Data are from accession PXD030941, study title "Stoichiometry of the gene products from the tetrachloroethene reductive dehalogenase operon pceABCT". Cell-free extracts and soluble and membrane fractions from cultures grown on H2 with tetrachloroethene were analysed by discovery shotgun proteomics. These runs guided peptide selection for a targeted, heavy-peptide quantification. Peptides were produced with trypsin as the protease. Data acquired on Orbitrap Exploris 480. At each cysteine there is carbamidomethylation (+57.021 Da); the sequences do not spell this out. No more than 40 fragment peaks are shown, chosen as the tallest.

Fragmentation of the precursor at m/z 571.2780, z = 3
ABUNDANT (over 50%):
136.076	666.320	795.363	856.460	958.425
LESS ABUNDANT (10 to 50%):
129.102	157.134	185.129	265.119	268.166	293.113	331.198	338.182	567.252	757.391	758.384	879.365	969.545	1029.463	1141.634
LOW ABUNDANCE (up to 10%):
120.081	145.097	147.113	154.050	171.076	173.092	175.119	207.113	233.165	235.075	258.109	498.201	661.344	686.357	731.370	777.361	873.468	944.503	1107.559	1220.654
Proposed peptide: SM(ox)EQIYADAIKDPSK
Reliability: strong
Other contenders: none found
PTMs: oxidation on M2
Elemental formula: C73H118N18O27S
Theoretical neutral mass: 1710.8135 Da
Precursor mass error: -0.7 ppm
Matched intensity: 16%
Bonds covered: 7 of 14
Stretches of unproven order: S1-M2, E3-Q4, D8-D12, P13-S14
Peak annotations: 136.076 imm(Y), 331.198 y(3), 129.102 y(1)-H2O, 873.468 y(8), 1107.559 y(10), 235.075 b(2), 147.113 y(1), 171.076 b(2)-CH4SO, 1220.654 y(11), 944.503 y(9)
Probable second peptide in the scan: LAYEVNDYR, 2+, precursor 571.78. Ions: 175.119 y(1), 185.129 b(2), 338.182 y(2), 567.252 y(4), 666.320 y(5), 795.363 y(6), 958.425 y(7), 1029.463 y(8)